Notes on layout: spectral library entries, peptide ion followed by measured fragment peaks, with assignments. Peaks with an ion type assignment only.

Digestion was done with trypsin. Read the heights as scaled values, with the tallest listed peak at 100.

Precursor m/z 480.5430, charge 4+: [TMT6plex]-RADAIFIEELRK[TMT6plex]
120.0806 30 Imm-F
193.6386 9 b(1)++
230.1695 40 whole tag
286.6703 100 b(3)++
322.1885 14 b(4)++
323.2329 44 y(3)++
376.2744 19 y(1)+
378.7299 14 b(5)++
387.7540 10 y(4)++
452.2649 35 b(6)++
515.3484 10 y(2)-NH3+
555.3069 19 b(3)-NH3+
572.3333 6 b(3)+
573.3275 15 b(8)++
582.3506 32 y(7)++
626.3437 15 b(4)-NH3+
628.4316 5 y(3)-NH3+
637.8482 8 b(9)++
638.8965 6 y(8)++
643.3698 6 b(4)+
674.4113 17 y(9)++
739.4232 6 b(5)-NH3+
756.4543 9 b(5)+
757.4686 5 y(4)-NH3+
875.5271 4 a(6)+
903.5222 11 b(6)+
How sure: confident

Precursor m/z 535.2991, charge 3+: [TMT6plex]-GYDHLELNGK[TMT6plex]
110.0714 77 Imm-H
136.0753 2 Imm-Y
215.1389 6 internal LE-CO
230.1697 25 whole tag
243.1337 5 internal LE
287.1909 2 b(1)+
342.6675 2 b(4)-H2O++
351.6732 55 b(4)++
376.2747 13 y(1)+
408.2147 8 b(5)++
433.2964 23 y(2)+
450.2536 5 b(2)+
472.7360 10 b(6)++
530.3123 7 y(3)-NH3+
547.3390 26 y(3)+
565.2806 100 b(3)+
643.3969 2 y(4)-NH3+
660.4225 19 y(4)+
674.3450 6 a(4)+
684.3284 3 b(4)-H2O+
702.3389 29 b(4)+
771.4550 4 y(5)-H2O+
789.4643 14 y(5)+
902.5454 2 y(6)+
How sure: confident